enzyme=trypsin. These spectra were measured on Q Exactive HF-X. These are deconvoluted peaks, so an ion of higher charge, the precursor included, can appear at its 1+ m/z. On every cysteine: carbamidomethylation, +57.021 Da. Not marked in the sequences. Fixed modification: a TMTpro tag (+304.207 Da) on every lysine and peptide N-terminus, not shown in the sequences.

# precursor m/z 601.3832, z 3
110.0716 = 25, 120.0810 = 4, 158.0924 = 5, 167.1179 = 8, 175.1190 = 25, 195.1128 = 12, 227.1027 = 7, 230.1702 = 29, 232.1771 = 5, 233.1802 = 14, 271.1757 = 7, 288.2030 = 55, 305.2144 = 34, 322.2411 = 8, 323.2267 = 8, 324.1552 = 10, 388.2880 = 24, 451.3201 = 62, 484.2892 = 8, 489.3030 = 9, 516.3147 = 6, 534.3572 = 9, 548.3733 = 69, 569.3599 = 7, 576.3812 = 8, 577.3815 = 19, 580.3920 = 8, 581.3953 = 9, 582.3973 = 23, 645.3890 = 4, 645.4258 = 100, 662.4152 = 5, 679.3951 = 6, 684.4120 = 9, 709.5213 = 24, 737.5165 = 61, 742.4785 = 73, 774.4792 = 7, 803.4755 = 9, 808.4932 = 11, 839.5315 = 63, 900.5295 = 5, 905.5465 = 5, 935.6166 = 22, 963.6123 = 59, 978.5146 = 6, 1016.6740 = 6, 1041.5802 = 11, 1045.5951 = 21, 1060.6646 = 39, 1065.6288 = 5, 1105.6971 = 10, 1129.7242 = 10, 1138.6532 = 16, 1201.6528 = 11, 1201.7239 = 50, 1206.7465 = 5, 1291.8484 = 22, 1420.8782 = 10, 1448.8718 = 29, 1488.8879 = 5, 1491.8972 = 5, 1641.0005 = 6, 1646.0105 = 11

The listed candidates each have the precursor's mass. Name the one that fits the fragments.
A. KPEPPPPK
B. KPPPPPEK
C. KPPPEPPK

Option A.

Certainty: near certain, 99%
Fragment ions: 645.4258 = y3+, 742.4785 = y4+, 548.3733 = y2+, 839.5315 = y5+, 451.3201 = y1+, 737.5165 = b1+, 963.6123 = b3+, 1060.6646 = b4+, 305.2144 = cleaved tag, 709.5213 = a1+, 935.6166 = a3+, 195.1128 = int(PP), 324.1552 = int(PEP), 167.1179 = int(PP-CO), 227.1027 = int(PE), 1065.6288 = y7+